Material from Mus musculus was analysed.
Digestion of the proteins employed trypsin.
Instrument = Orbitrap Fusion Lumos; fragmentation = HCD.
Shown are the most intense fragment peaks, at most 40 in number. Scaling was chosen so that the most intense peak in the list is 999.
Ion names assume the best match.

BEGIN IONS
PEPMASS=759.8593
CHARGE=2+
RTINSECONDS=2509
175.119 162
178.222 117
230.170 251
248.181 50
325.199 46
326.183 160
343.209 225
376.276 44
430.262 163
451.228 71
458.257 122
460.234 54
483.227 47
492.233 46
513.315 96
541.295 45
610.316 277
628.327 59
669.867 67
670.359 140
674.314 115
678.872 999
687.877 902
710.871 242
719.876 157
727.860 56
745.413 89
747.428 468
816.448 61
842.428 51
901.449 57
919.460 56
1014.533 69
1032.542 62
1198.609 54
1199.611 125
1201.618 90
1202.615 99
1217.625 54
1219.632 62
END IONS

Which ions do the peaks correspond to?
* 175.119 = y1
* 343.209 = y3
* 513.315 = y5
* 747.428 = y7
* 458.257 = b2
* 325.199 = y3-18
* 326.183 = y3-17
* 816.448 = y8-98
* 541.295 = b3-64
* 674.314 = b4-98
* 483.227 = b7-98^2
* 430.262 = a2
* 710.871 = precursor-98^2
* 727.860 = precursor-64^2
* 230.170 = whole tag

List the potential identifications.
1. [+229.1629]-NNM[+15.9949]S[+79.9663]PHGIPAR | 99%

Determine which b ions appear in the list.
b2.

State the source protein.
Metastasis-associated protein MTA1 (Mta1, Q8K4B0), residues 446 to 456.

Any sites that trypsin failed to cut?
No, none.